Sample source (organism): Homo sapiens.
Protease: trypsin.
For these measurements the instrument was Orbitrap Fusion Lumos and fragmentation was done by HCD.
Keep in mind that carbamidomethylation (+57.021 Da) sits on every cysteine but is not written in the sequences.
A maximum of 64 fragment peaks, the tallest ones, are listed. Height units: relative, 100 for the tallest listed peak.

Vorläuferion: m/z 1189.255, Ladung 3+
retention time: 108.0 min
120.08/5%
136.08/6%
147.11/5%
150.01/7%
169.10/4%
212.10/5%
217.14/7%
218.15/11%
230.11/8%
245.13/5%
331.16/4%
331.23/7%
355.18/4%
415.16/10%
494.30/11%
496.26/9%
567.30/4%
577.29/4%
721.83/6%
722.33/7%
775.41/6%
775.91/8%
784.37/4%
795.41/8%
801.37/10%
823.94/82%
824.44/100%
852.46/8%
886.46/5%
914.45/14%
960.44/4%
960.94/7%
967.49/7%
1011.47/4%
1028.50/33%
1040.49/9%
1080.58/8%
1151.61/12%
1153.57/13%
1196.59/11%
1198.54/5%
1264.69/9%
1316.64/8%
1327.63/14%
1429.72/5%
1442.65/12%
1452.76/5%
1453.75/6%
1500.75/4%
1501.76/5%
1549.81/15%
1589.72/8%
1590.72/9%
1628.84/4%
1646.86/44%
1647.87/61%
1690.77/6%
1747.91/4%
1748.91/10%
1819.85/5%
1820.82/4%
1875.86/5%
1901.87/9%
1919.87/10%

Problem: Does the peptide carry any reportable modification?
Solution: The answer is no.

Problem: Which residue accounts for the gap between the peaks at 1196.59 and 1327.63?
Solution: Gap 131.04: methionine (M), residue mass 131.04.

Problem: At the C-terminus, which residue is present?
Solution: It is lysine (K).

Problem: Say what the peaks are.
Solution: y1 +K (147.11); y2 +A (218.15); y3 +L (331.23); y4 +Y (494.30); y7 +NML (852.46); y8 +D (967.49); y9 +L (1080.58); y10 +A (1151.61); y11 +L (1264.69); y13 +GM (1452.76); y14 +P (1549.81); y14++ (775.41); y15 +P (1646.86); y15++ (823.94); y16 +T (1747.91); b2 +ML (245.13); b7 (801.37); b8 +I (914.45); b9 +N (1028.50); b11 +PA (1196.59); b12 +M (1327.63); b13 +D (1442.65); b13++ (721.83); b14 +F (1589.72); b15 +T (1690.77); b17 +QT (1919.87); b17++ (960.44); y15-H2O (1628.84); b9-NH3 (1011.47); b17-H2O (1901.87); a2 (217.14); a8 (886.46); PA internal (169.10); NP internal (212.10); TQ internal (230.11); TQT internal (331.16); PAMD internal (415.16); PPGML internal (496.26); PPGMLA internal (567.30); Imm-F (120.08); Imm-Y (136.08); b13++ isotope (722.33); y14++ isotope (775.91); y15++ isotope (824.44); b17++ isotope (960.94); b14 isotope (1590.72); y15 isotope (1647.87)

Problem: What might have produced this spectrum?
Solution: MLGFTNHINPAMDFTQTPPGMLALDNMLYLAK
ID confidence: confident, 99%
Alternative assignments: none close

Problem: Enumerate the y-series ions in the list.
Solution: y1, y2, y3, y4, y7, y8, y9, y10, y11, y13, y14, y15 and y16.

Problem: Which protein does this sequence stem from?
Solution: Engulfment and cell motility protein 2 (ELMO2, Q96JJ3), residues 351 to 382.